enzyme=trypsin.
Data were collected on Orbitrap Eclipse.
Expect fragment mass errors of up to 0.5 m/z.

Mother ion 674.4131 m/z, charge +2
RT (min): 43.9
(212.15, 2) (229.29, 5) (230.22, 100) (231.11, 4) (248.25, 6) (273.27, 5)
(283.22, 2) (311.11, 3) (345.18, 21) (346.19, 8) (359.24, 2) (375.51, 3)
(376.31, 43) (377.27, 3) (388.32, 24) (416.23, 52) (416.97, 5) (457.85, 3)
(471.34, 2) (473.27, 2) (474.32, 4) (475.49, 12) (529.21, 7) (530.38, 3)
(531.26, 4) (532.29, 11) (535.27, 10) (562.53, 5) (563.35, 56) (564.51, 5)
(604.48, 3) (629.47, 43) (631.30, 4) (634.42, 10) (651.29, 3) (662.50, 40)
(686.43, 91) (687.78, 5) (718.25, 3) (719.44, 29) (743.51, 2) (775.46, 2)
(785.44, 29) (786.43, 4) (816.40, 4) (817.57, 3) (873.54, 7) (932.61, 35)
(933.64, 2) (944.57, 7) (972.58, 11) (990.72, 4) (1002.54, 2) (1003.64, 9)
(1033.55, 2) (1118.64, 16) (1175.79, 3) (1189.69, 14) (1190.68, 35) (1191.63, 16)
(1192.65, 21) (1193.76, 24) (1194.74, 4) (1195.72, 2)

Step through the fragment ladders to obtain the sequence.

The neutral mass of the precursor (m/z 674.4131, 2+) is 1346.812 Da.

From a start of water plus a proton (19.018), the y ions read from the C-terminal end:
y1 376.31: +357.29 = K(+229.16)
y2 475.49: +99.18 = V
y3 532.29: +56.80 = G
y4 629.47: +97.18 = P
y5 686.43: +56.96 = G
y6 785.44: +99.01 = V
y7 932.61: +147.17 = F
Remaining mass between the last y ion and MH+: 415.21 = W with the terminal +229.16

Series: b; read from: N-terminus; start: a proton (1.007):
b1 416.23: +415.22 = W with the terminal +229.16
b2 563.35: +147.12 = F
b3 662.50: +99.15 = V
b4 719.44: +56.94 = G
b5 816.40: +96.96 = P
b6 873.54: +57.14 = G
b7 972.58: +99.04 = V
Gap from the last b ion to MH+ - H2O: 357.23 = K(+229.16)

Calculated mass 1346.812 Da; matched peptide (+229.16)-WFVGPGVK(+229.16).

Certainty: 0.99
Explained peaks: 359.24 [y_1-NH3+], 376.31 [y_1+], 377.27 [y_1+ isotope], 388.32 [a_1+], 416.23 [b_1+], 475.49 [y_2+], 532.29 [y_3+], 535.27 [a_2+], 563.35 [b_2+], 564.51 [b_2+ isotope], 629.47 [y_4+], 634.42 [a_3+], 662.50 [b_3+], 686.43 [y_5+], 719.44 [b_4+], 785.44 [y_6+], 786.43 [y_6+ isotope], 816.40 [b_5+], 873.54 [b_6+], 932.61 [y_7+], 933.64 [y_7+ isotope], 944.57 [a_7+], 972.58 [b_7+]